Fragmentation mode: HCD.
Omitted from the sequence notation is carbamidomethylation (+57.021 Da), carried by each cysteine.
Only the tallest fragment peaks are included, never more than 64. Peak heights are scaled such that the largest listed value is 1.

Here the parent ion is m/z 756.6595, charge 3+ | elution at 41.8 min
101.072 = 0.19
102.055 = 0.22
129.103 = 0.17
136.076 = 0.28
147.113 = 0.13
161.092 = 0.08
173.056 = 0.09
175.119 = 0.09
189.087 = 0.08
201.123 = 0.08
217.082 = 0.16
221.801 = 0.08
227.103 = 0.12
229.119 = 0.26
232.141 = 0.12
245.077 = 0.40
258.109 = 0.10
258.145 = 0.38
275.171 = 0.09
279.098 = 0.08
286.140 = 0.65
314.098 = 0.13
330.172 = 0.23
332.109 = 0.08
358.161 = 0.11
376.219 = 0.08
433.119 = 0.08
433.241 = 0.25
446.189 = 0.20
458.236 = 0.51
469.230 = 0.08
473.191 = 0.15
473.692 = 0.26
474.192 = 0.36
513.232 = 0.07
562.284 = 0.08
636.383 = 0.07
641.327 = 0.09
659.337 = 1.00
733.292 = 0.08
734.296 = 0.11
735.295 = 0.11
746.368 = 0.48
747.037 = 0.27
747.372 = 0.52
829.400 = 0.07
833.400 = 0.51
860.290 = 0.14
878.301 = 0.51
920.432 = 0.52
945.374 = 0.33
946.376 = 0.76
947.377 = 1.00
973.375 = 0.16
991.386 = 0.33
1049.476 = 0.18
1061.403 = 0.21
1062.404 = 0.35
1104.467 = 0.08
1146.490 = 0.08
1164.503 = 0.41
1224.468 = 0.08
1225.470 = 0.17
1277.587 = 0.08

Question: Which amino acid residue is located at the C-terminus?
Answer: It is lysine (K).

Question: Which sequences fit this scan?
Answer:
1. TSQESDDDILDESSSPEGTQK (very strong, 99%)

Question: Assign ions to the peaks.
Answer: 101.072 imm(Q), 102.055 imm(E), 129.103 y1-H2O, 147.113 y1, 161.092 a2, 189.087 b2, 201.123 internal DI-CO, 217.082 internal ES, 227.103 internal PE, 229.119 internal DI, 245.077 internal DE, 258.109 internal QE, 258.145 y2-NH3, 275.171 y2, 314.098 internal ESD-H2O, 330.172 y6++, 332.109 internal ESD, 358.161 internal LDE, 376.219 y3, 433.119 internal SDDD, 433.241 y4, 446.189 b4, 513.232 internal PEGTQ, 562.284 y5, 641.327 y6-H2O, 659.337 y6, 746.368 y7, 833.400 y8, 860.290 b8-H2O, 878.301 b8, 920.432 y9, 973.375 b9-H2O, 991.386 b9, 1049.476 y10, 1104.467 b10, 1146.490 y11-H2O, 1164.503 y11, 1277.587 y12

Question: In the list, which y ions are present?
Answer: y1, y2, y3, y4, y5, y6, y7, y8, y9, y10, y11 and y12.

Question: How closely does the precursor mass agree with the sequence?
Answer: The error is +0.3 ppm relative to the theoretical m/z of 756.6593.

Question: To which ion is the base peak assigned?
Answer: Peak m/z 659.337 -> y6: the last 6 residues (PEGTQK), charge 1+.

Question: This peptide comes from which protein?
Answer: Rho guanine nucleotide exchange factor 16 (ARHGEF16, Q5VV41), residues 226 to 246.